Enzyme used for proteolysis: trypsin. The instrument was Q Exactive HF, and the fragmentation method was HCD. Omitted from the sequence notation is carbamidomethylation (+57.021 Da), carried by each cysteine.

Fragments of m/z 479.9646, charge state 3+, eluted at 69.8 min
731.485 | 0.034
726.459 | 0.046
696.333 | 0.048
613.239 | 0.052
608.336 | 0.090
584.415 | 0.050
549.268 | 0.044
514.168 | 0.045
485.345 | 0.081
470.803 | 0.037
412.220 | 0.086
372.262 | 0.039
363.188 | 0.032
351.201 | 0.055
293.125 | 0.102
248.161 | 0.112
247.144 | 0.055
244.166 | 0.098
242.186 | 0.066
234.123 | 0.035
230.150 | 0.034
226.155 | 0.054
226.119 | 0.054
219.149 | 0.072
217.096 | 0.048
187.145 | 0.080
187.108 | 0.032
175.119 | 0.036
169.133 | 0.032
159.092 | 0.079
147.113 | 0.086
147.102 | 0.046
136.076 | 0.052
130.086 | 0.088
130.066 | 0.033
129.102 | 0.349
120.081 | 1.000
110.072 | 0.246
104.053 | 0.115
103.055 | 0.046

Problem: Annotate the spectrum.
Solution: 120.081: Imm-F | 129.102: y1-H2O | 244.166: y2 | 608.336: b6 | 130.086: y1-NH3 | 412.220: b4 | 147.113: y1 | 485.345: y4 | 219.149: internal VF-CO | 242.186: internal LK | 247.144: internal VF | 351.201: internal PGPV | 226.155: y2-H2O | 584.415: y5 | 372.262: y3 | 731.485: y6 | 230.150: a2

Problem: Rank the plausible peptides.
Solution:
* KEPGPVVFVLKPK [99%]

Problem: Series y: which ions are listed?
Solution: y1, y2, y3, y4, y5 and y6.

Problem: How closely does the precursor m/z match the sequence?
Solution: m/z (calc) = 479.9658; error = -2.5 ppm.

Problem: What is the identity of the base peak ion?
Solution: m/z 120.081: Imm-F, the immonium ion of phenylalanine.

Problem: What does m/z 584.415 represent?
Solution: m/z: 584.415 | Ion: y5 | Description: the last 5 residues (VLKPK), charge 1+